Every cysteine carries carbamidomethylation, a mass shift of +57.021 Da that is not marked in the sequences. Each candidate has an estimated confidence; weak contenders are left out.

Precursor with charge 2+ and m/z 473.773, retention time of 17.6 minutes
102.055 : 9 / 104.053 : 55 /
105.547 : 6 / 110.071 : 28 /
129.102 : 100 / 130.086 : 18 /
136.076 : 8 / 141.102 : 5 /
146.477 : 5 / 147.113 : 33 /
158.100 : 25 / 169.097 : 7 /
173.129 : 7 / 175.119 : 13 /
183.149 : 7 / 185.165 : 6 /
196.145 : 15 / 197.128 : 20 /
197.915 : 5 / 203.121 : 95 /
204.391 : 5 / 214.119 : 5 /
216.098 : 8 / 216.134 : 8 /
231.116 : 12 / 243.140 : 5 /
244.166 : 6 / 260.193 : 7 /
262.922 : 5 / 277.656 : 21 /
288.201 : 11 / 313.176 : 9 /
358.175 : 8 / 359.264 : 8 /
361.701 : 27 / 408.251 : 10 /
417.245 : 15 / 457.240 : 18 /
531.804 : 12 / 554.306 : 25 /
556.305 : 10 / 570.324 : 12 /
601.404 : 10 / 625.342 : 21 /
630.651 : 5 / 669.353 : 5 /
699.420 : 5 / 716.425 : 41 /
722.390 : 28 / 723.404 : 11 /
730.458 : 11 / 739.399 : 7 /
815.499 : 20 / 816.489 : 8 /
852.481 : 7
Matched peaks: y1 +K (147.113) | y2 +L (260.193) | y3 +V (359.264) | y5 +NK (601.404) | y6 +D (716.425) | y7 +V (815.499) | y7 2+ (408.251) | b2 +MV (231.116) | y1-H2O (129.102) | y1-NH3 (130.086) | a2 (203.121) | internal VDNK (457.240) | immonium M (104.053)
Proposed peptide: MVDNKVLK
Estimated probability: 99%
Molecular formula: C41H75N11O12S | Matched intensity: 48% | Bonds covered: 6 of 7 | Neutral mass: 945.531 Da

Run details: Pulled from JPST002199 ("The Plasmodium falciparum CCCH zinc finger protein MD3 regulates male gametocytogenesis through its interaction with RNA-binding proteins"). Sample conditions: organism: Plasmodium falciparum. Proteins were cut into peptides with trypsin. Which fragmentation method? HCD.